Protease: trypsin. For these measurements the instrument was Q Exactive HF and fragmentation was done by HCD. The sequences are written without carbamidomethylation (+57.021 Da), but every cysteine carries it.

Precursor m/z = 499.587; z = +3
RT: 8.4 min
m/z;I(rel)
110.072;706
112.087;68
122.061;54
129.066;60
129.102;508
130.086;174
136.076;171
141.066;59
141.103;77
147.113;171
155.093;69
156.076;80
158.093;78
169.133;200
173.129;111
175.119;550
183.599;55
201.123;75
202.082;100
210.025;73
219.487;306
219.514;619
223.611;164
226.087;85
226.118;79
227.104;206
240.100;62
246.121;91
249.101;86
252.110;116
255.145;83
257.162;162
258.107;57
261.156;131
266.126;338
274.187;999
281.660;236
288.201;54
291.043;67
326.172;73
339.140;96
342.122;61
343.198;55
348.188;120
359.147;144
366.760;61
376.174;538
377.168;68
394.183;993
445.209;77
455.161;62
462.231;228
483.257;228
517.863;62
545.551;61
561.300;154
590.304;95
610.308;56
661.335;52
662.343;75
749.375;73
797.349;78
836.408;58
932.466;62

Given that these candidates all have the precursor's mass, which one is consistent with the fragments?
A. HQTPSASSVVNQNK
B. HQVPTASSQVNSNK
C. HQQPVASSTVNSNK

Candidate C.

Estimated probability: 99%
Assignments: 110.07 = immonium H | 129.10 = y1-H2O | 130.09 = y1-NH3 | 147.11 = y1 | 246.12 = b4++ | 249.10 = b2-NH3 | 261.16 = y2 | 266.13 = b2 | 348.19 = y3 | 376.17 = b3-H2O | 394.18 = b3 | 445.21 = y4-NH3 | 462.23 = y4 | 561.30 = y5 | 590.30 = b5 | 661.34 = b6 | 662.34 = y6 | 749.38 = y7 | 836.41 = y8